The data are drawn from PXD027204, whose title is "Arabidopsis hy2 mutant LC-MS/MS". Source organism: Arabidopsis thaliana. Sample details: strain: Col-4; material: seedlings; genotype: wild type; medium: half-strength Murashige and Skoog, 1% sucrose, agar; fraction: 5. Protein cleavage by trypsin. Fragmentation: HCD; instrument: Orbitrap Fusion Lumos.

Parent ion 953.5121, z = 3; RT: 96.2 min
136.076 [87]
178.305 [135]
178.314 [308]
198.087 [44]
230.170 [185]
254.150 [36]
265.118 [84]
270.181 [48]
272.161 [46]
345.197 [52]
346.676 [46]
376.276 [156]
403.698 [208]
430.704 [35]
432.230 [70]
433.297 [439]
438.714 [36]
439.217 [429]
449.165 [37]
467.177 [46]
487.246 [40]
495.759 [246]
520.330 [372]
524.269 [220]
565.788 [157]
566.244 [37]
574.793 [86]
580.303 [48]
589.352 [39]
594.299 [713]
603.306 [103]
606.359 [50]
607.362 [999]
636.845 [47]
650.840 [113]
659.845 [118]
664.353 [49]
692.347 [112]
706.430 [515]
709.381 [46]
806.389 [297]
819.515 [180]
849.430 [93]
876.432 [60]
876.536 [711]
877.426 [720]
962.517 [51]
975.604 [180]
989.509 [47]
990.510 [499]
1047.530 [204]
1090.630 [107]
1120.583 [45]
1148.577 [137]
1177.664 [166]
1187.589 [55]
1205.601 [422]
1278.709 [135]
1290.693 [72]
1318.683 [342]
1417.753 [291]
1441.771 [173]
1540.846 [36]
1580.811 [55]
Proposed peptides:
* [TMT6plex]-DSPYNALGTGLVYTSDVGLVSSGK[TMT6plex] - 99%
Modified residues: a TMT 6/10/11-plex tag on the N-terminus and a TMT 6/10/11-plex tag on K24 | Chemical formula: C121[13C]8H206N28[15N]2O42 | Calculated mass: 2857.5115 Da | Precursor error: +1.0 ppm | Observed mass: 2857.514 Da | Order not fixed by the main ion series: P3-Y4
Ion assignments: 376.276: y1 +K[TMT6plex], 433.297: y2 +G, 520.330: y3 +S, 607.362: y4 +S, 706.430: y5 +V, 819.515: y6 +L, 876.536: y7 +G, 975.604: y8 +V, 1090.630: y9 +D, 1177.664: y10 +S, 1278.709: y11 +T, 1441.771: y12 +Y, 1540.846: y13 +V, 345.197: b1 +[TMT6plex]-D, 432.230: b2 +S, 692.347: b4 +PY, 806.389: b5 +N, 877.426: b6 +A, 990.510: b7 +L, 1047.530: b8 +G, 1148.577: b9 +T, 1205.601: b10 +G, 1318.683: b11 +L, 1417.753: b12 +V, 1580.811: b13 +Y, 589.352: y4-H2O, 1187.589: b10-H2O, 664.353: a4, 849.430: a6, 962.517: a7, 1120.583: a9, 1290.693: a11, 254.150: internal LGT-H2O, 265.118: internal YT, 270.181: internal GLV, 272.161: internal LGT, 467.177: internal YTSD, 136.076: immonium Y, 230.170: whole tag